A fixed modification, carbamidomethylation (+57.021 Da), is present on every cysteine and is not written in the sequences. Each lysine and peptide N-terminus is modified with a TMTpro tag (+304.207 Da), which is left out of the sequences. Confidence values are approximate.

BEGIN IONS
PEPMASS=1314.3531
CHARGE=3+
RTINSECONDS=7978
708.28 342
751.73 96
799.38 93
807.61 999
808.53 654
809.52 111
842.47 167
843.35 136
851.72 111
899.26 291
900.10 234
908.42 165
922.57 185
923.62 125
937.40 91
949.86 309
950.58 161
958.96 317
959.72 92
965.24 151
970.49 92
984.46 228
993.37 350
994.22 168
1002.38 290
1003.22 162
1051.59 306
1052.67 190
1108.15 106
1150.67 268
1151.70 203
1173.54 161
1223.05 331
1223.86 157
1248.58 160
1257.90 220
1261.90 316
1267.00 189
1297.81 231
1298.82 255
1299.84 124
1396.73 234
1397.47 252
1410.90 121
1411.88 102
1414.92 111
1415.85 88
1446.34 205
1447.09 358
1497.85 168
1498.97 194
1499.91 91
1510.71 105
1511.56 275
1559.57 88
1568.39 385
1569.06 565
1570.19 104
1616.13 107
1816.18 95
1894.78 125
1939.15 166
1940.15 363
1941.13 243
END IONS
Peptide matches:
* FKQTADDSLSLTSPNTESIFVEDPYTASLR | 99%
Theoretical neutral mass: 3940.0239 Da | Bonds covered: 13 of 29 | Protein's organism: Homo sapiens | Residues whose order the peaks leave open: F1-D7, L9-S10, P14-E17, P24-R30
Explained peaks: 807.61 (y7), 922.57 (y8), 1051.59 (y9), 1150.67 (y10), 1297.81 (y11), 1410.90 (y12), 1497.85 (y13), 1939.15 (y17), 708.28 (b7^2), 751.73 (b8^2), 851.72 (b10^2), 908.42 (b11^2), 958.96 (b12^2), 1002.38 (b13^2), 1223.05 (b17^2), 1510.71 (b22^2), 1396.73 (b20^2 or b7-18), 1414.92 (b7 or y26^2), 808.53 (y7 M+1), 923.62 (y8 M+1), 1052.67 (y9 M+1), 1151.70 (y10 M+1), 1411.88 (y12 M+1), 1498.97 (y13 M+1)

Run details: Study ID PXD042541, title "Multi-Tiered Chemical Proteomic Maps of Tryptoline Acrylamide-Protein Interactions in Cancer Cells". Species of origin: Homo sapiens. Human cancer cells treated with alkynylated stereoprobes; labelled proteins enriched and analysed by multiplexed chemoproteomic LC-MS/MS on Orbitrap Fusion/Eclipse. The peptides come from proteins digested with trypsin. These are CID spectra. Fragment tolerance: 0.5 m/z.